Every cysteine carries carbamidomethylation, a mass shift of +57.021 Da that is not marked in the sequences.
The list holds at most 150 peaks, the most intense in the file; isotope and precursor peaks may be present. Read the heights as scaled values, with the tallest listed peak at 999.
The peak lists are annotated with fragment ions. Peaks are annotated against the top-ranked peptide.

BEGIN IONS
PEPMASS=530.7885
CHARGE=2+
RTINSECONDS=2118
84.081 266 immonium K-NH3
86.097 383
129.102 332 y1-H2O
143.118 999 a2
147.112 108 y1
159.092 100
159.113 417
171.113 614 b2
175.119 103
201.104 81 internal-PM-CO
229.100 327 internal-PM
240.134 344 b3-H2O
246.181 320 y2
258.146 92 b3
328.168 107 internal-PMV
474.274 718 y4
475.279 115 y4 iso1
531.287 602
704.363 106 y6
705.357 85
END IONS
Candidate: VASVTEPMVK
Confidence: high, 99%
Precursor error: -0.9 ppm
Explained intensity: 73%
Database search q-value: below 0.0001
Measured neutral mass: 1059.562 Da
Stretches of unproven order: V1-A2, T5-E6, P7-M8

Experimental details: Sample: Microbacterium sp. LEw-1055. Recorded for this sample: strain: Viu22. The digesting enzyme was trypsin. The measurements were made on Q Exactive HF.